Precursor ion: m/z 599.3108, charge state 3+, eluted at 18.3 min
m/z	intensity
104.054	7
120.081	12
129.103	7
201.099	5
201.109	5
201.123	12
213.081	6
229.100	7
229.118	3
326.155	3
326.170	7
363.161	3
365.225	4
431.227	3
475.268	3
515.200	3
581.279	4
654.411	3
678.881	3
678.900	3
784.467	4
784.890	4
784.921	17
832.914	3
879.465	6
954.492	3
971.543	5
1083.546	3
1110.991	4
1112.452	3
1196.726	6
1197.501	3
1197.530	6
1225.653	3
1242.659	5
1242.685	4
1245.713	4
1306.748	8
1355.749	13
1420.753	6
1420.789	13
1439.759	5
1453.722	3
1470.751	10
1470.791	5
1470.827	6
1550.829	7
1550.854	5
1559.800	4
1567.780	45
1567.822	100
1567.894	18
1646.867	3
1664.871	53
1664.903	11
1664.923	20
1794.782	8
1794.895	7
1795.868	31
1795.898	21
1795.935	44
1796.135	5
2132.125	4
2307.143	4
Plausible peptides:
1) MPPDIAAEAQALRREQ 90%
Elemental formula: C75H126N24O25S
Precursor mass error: +3.3 ppm
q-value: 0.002
Source protein: E3 ubiquitin-protein ligase HUWE1 (HUWE1, Q7Z6Z7)
Protein positions: 3085-3100
Measured neutral mass: 1794.911 Da
Residues whose order the peaks leave open: A6-E8, A9-Q16
What each peak is:
104.054	7	immonium M
120.081	12	?
129.103	7	?
201.099	5	?
201.109	5	a(2)
201.123	12	?
213.081	6	?
229.100	7	b(2)
229.118	3	?
326.155	3	b(3)
326.170	7	internal PDI
363.161	3	?
365.225	4	?
431.227	3	?
475.268	3	?
515.200	3	?
581.279	4	?
654.411	3	?
678.881	3	?
678.900	3	?
784.467	4	?
784.890	4	?
784.921	17	?
832.914	3	?
879.465	6	?
954.492	3	?
971.543	5	y(8)
1083.546	3	y(9)-NH3
1110.991	4	?
1112.452	3	?
1196.726	6	?
1197.501	3	?
1197.530	6	?
1225.653	3	?
1242.659	5	y(11)
1242.685	4	?
1245.713	4	?
1306.748	8	?
1355.749	13	y(12)
1420.753	6	?
1420.789	13	?
1439.759	5	?
1453.722	3	y(13)-NH3
1470.751	10	y(13)
1470.791	5	?
1470.827	6	?
1550.829	7	?
1550.854	5	?
1559.800	4	?
1567.780	45	?
1567.822	100	y(14)
1567.894	18	?
1646.867	3	y(15)-H2O
1664.871	53	y(15)
1664.903	11	?
1664.923	20	?
1794.782	8	?
1794.895	7	?
1795.868	31	?
1795.898	21	?
1795.935	44	?
1796.135	5	?
2132.125	4	?
2307.143	4	?

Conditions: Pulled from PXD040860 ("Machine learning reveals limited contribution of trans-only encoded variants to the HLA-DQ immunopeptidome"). Biological source: Homo sapiens. Sample details: run type: fraction series; strain: IHW09090; material: HLA-homozygous B lymphoblastoid cells; medium: RPMI with 15% fetal bovine serum and sodium pyruvate; extract: HLA-DQ-bound peptides (SPVL3 antibody affinity eluate); fraction: RP-HPLC fraction 21. Peptides analyzed as is, no protease digest. Data were collected on TripleTOF 5600.